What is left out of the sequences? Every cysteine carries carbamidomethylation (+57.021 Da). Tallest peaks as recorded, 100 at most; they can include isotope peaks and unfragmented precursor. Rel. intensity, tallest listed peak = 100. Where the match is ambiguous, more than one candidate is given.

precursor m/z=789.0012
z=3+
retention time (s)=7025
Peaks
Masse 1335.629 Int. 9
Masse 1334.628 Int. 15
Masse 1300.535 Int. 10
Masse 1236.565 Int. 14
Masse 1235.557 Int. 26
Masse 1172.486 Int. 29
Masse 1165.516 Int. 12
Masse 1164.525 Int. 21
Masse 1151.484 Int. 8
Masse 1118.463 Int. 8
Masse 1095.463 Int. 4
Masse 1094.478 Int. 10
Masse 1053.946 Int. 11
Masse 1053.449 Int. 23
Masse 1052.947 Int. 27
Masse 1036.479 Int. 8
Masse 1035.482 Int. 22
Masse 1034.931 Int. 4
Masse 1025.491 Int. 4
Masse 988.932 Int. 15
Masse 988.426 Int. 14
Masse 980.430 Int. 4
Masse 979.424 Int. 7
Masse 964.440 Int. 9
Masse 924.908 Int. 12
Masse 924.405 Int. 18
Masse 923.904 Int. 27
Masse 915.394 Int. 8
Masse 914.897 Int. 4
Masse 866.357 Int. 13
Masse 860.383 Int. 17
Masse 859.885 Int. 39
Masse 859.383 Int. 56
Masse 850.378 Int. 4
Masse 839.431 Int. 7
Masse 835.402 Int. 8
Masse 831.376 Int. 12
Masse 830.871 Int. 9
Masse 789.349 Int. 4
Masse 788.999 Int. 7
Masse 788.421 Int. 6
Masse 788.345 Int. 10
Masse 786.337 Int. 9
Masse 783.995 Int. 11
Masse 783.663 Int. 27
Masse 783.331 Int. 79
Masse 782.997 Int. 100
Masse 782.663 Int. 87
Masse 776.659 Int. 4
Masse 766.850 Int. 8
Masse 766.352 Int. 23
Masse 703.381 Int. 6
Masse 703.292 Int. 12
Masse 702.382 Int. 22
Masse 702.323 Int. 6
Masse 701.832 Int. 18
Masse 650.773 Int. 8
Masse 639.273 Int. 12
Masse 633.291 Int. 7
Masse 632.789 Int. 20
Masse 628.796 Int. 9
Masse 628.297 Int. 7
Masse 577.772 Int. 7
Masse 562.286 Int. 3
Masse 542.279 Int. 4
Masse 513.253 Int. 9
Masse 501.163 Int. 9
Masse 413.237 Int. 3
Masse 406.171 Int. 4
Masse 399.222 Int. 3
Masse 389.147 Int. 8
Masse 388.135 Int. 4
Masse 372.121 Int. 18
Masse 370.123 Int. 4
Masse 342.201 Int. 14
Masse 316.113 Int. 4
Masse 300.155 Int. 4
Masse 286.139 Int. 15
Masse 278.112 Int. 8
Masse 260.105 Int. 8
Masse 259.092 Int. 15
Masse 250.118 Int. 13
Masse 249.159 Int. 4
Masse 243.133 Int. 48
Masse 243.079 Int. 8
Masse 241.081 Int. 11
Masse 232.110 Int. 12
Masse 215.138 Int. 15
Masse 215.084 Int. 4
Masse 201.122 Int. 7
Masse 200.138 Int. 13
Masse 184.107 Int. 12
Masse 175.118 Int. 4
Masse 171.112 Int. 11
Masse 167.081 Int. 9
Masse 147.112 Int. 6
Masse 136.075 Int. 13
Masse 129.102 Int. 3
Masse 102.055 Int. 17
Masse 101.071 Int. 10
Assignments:
175.118: y1 +R
702.382: y6
839.431: y7 +H
1025.491: y9 +GE
513.253: y9(2+)
577.772: y10(2+) +E
628.297: y11(2+) +T
701.832: y12(2+) +F
766.352: y13(2+) +E
830.871: y14(2+) +E
859.383: y15(2+) +G
923.904: y16(2+) +E
988.426: y17(2+) +E
1052.947: y18(2+) +E
1118.463: y19(2+) +M
260.105: b2 +QM
389.147: b3 +E
850.378: y15-H2O(2+)
914.897: y16-H2O(2+)
915.394: y16-NH3(2+)
979.424: y17-H2O(2+)
243.079: b2-NH3
372.121: b3-NH3
501.163: b4-NH3
101.071: a1
232.110: a2
782.663: p-H2O(3+)
201.122: internal-LS
215.138: internal-TL
241.081: internal-EE-H2O
259.092: internal-EE
316.113: internal-EEG
370.123: internal-EEE-H2O
388.135: internal-EEE
102.055: imm E
628.796: y11(2+) isotope
703.381: y6 isotope
766.850: y13(2+) isotope
782.997: p-H2O(3+) isotope
783.331: p-H2O(3+) 2nd isotope
783.663: p-H2O(3+) 3rd isotope
831.376: y14(2+) isotope
859.885: y15(2+) isotope
860.383: y15(2+) 2nd isotope
924.405: y16(2+) isotope
924.908: y16(2+) 2nd isotope
988.932: y17(2+) isotope
1053.449: y18(2+) isotope
1053.946: y18(2+) 2nd isotope
Best hit: QMEEEGEEFTEGEHPETLSR selected as M+1 - 0.90
Chemical formula: C97H146N26O41S
Theoretical neutral mass: 2362.9859 Da
Intensity explained: 62%
Bond coverage: 14 of 19
Source protein: Microtubule cross-linking factor 1 (MTCL1, Q9Y4B5)
Position in protein: 1056-1075
Measured neutral mass: 2363.982 Da (M+1 peak)

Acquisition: Derived from Homo sapiens. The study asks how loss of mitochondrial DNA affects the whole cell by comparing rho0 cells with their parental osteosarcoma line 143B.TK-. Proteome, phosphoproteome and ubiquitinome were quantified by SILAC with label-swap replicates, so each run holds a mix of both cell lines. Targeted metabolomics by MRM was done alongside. The sample: material: cells; strain: 143B.TK- and its rho0 derivative (mixed); method: SILAC labelling, Q Exactive; silac mix: rho0 cells versus parental 143B.TK- cells; fraction: pH 3. Enzyme: trypsin. Ion dissociation was performed by HCD.